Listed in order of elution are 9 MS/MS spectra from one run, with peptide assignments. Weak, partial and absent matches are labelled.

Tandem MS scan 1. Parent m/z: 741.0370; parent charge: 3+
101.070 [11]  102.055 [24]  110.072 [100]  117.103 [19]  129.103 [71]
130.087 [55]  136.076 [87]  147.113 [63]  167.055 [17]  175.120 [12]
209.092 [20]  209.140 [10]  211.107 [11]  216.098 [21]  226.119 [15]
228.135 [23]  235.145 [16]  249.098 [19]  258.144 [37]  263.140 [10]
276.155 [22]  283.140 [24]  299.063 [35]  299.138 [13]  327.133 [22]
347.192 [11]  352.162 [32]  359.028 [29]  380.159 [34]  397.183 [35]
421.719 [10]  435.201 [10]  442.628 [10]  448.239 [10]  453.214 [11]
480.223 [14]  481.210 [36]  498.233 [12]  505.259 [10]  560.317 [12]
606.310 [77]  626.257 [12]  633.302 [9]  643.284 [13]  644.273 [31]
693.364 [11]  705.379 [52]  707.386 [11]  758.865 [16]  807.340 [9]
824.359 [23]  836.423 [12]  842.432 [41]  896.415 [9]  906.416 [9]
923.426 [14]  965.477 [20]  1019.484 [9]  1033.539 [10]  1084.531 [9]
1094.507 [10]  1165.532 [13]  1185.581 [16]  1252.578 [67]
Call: KN(-17.03)GNTYYVLTNQHVTGTAEK
Chance of being right: 0.50
Could also be: KNGN(-17.03)TYYVLTNQHVTGTAEK 0.20; another sequence or form 0.30
Localization is not certain.
Fragment assignments, taking the likeliest candidate: 110.072 H immonium | 136.076 Y immonium | 606.310 y6 | 129.103 y1-H2O | 147.113 y1 | 130.087 y1-NH3 | 705.379 y7 | 842.432 y8 | 258.144 y2-H2O | 481.210 b5-NH3 | 397.183 b4 | 380.159 b4-NH3 | 644.273 b6-NH3 | 102.055 E immonium | 283.140 b3 | 824.359 b7 | 276.155 y2 | 327.133 internal-YY | 216.098 internal-NT | 209.092 b2-NH3 | 1185.581 y11 | 235.145 internal-YV-CO | 758.865 b13++ | 226.119 b2 | 480.223 b5-H2O | 923.426 b8 | 643.284 b6-H2O | 299.138 internal-YY-CO | 498.233 b5 | 453.214 b8-H2O++ | 101.070 Q immonium | 347.192 y3 | 448.239 y4 | 505.259 y5 | 421.719 y8++ | 263.140 internal-YV | 807.340 b7-NH3 | 1084.531 y10 | 1019.484 b9-NH3

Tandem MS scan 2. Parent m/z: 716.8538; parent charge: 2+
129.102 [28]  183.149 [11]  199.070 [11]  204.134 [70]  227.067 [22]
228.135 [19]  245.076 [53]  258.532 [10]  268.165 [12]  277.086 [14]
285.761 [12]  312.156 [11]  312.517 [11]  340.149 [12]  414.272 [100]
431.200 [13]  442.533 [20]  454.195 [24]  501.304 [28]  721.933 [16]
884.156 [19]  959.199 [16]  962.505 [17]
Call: EDLGGLM(+15.99)EASPLGK
Chance of being right: 0.90
Modifications: oxidation on M7 | Molecular formula: C60H101N15O23S | Calculated mass: 1431.6915 Da | Matched intensity: 70%
Fragment assignments: 414.272 y4 | 204.134 y2 | 245.076 b2 | 501.304 y5 | 129.102 y1-H2O | 454.195 b5-H2O | 227.067 b2-H2O | 228.135 internal-LGG | 277.086 internal-M(+15.99)E | 340.149 b3-H2O | 268.165 internal-PLG

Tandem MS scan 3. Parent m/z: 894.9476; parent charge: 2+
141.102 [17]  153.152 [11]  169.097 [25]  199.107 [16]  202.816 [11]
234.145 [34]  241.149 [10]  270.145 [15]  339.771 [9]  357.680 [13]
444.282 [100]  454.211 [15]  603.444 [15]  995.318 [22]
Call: TPAMANPDGIDYVPISK
Chance of being right: 0.85
Could also be: another sequence or form 0.15
Modifications: none | Molecular formula: C79H125N19O26S | Calculated mass: 1787.8764 Da | Matched intensity: 71%
Fragment assignments: 444.282 y4 | 234.145 y2 | 169.097 internal-PA | 141.102 internal-PA-CO | 199.107 b2 | 454.211 b5-H2O | 270.145 b3

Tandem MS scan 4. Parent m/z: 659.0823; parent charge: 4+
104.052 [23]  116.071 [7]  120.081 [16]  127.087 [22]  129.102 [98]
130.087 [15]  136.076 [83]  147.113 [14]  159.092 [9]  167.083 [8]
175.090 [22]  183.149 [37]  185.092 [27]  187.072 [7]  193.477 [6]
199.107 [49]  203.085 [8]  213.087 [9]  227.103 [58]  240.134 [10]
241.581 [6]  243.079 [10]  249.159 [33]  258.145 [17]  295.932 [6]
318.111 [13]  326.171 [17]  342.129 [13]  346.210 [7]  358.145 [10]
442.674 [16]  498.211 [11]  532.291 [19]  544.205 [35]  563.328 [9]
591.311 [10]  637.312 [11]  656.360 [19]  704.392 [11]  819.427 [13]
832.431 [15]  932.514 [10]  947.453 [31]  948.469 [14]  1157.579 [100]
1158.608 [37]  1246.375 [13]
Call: LYKEGLLDPEMADPIDGDKWAQK at M+1
Chance of being right: 0.90
Modifications: none | Molecular formula: C118H182N28O38S | Calculated mass: 2631.2891 Da | Matched intensity: 77%
Fragment assignments: 1157.579 y10 | 129.102 y1-H2O | 136.076 Y immonium | 227.103 internal-PE | 199.107 internal-PE-CO | 1158.608 b10 | 544.205 internal-PEMAD | 249.159 a2 | 947.453 y8 | 185.092 internal-DP-CO | 104.052 M immonium | 175.090 internal-MA-CO | 532.291 y4 | 326.171 internal-LDP | 258.145 y2-NH3 | 832.431 y7 | 130.087 y1-NH3 | 147.113 y1 | 342.129 internal-DPE | 318.111 internal-MAD | 704.392 b6 | 932.514 b8 | 358.145 internal-PEM | 591.311 b5 | 213.087 internal-DP | 159.092 W immonium | 203.085 internal-MA | 346.210 y3 | 187.072 internal-EG

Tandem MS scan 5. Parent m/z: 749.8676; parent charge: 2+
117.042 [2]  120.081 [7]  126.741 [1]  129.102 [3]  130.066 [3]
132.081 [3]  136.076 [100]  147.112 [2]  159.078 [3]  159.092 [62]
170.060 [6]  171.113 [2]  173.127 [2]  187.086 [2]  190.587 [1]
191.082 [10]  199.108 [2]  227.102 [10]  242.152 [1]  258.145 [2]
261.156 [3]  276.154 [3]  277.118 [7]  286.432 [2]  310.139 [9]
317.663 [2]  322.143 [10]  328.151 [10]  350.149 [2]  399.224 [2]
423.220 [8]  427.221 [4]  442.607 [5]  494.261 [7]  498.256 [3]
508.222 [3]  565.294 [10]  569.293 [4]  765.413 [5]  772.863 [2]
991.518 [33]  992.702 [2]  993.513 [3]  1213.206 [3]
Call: SAYWPETVAAFEK
Chance of being right: 0.99
Modifications: none | Molecular formula: C71H99N15O21 | Calculated mass: 1497.7140 Da | Matched intensity: 85% | Specificity: one end was not made by the enzyme
Fragment assignments: 136.076 Y immonium | 159.092 W immonium | 991.518 y9 | 227.102 internal-PE | 328.151 internal-PET | 322.143 b3 | 565.294 y5 | 310.139 internal-PET-H2O | 423.220 y3 | 277.118 internal-FE | 120.081 F immonium | 494.261 y4 | 765.413 y7 | 427.221 internal-PETV | 569.293 internal-PETVAA | 498.256 internal-PETVA | 159.078 b2 | 508.222 b4 | 129.102 y1-H2O | 276.154 y2 | 199.108 internal-PE-CO | 147.112 y1 | 171.113 internal-VA | 258.145 y2-H2O | 350.149 internal-YW

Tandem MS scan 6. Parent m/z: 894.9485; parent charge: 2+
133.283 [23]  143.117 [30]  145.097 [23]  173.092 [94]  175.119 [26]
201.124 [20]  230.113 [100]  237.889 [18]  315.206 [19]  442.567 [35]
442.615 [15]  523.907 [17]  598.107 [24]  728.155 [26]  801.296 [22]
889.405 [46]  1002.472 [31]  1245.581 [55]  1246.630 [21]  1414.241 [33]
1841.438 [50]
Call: TAGISIQDLSFSYTER at M+1
Chance of being right: 0.90
Modifications: none | Molecular formula: C78H122N20O28 | Calculated mass: 1786.8737 Da | Matched intensity: 50%
Fragment assignments: 230.113 b3 | 173.092 b2 | 1245.581 y10 | 889.405 y7 | 175.119 y1 | 145.097 a2 | 201.124 internal-IS

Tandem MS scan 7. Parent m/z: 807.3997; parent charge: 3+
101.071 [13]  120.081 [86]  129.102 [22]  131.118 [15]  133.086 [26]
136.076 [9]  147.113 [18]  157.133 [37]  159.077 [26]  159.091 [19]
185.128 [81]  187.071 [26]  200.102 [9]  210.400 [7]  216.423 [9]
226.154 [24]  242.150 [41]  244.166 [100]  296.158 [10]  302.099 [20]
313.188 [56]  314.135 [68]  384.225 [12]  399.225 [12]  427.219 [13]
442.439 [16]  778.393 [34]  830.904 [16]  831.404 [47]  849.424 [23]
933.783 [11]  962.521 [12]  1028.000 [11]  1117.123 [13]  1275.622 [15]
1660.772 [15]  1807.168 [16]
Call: DADAPTDIVVFPTDIAGTTTSSPK at M+1
Chance of being right: 0.90
Modifications: none | Molecular formula: C105H167N25O40 | Calculated mass: 2418.1802 Da | Matched intensity: 71%
Fragment assignments: 244.166 y2 | 120.081 F immonium | 185.128 internal-IA | 314.135 internal-PTD | 313.188 y3-H2O | 242.150 internal-IAG | 157.133 internal-IA-CO | 778.393 y8 | 159.077 a2 | 187.071 b2 | 226.154 y2-H2O | 849.424 y9 | 129.102 y1-H2O | 302.099 b3 | 147.113 y1 | 1275.622 y13 | 427.219 internal-PTDI | 962.521 y10

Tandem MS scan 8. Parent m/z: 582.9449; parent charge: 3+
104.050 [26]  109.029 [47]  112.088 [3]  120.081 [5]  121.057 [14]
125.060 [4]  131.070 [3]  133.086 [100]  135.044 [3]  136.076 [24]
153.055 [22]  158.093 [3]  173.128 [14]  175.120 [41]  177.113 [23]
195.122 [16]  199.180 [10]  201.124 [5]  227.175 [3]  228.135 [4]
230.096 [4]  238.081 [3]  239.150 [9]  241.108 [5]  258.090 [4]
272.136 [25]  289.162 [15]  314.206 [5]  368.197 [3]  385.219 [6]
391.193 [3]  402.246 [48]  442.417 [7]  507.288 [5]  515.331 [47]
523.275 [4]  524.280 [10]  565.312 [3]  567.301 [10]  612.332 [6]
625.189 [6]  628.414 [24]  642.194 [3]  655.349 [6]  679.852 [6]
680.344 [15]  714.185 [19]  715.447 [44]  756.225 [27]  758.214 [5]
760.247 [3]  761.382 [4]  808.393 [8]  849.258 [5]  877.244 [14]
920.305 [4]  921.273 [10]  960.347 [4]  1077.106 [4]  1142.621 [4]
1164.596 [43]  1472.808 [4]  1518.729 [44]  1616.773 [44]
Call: MPC(+57.02)TEDYLSLILNR with a sodium ion in place of a proton (+21.982 Da); the site is not settled
Chance of being right: 0.90
Fragment assignments: 402.246 y3 | 515.331 y4 | 1518.729 y12 | 715.447 y6 | 175.120 y1 | 756.225 b6 | 272.136 y2-NH3 | 136.076 Y immonium | 628.414 y5 | 289.162 y2 | 173.128 internal-LS-CO | 199.180 internal-LI-CO | 808.393 y13++ | 625.189 internal-PC(+57.02)TE(+21.98)D | 679.852 y11++ | 385.219 y3-NH3 | 201.124 internal-LS | 314.206 internal-LSL | 258.090 internal-PC(+57.02) | 230.096 internal-PC(+57.02)-CO | 228.135 internal-LN | 158.093 y1-NH3 | 227.175 internal-LI | 112.088 R-NH3 immonium

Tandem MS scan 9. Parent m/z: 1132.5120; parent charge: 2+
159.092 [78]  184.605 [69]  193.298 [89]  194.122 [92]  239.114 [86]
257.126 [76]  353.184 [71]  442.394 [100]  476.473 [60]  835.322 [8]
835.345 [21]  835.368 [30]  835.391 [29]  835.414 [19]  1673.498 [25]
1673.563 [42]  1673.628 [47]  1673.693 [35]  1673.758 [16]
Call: QQIYDNEVQYFWNSWDK at M+1
Chance of being right: 0.60
Could also be: another sequence or form 0.40
Fragment assignments: 239.114 b2-H2O | 159.092 W immonium | 257.126 b2 | 353.184 b3-NH3 | 835.368 y6

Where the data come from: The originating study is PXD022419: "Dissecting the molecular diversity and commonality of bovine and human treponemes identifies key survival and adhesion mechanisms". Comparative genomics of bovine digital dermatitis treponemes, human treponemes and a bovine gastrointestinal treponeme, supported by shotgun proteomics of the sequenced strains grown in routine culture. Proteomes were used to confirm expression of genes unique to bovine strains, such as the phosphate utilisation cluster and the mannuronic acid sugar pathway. Sample conditions: material: cell pellet. The peptides come from proteins digested with trypsin. Data were collected on Q Exactive.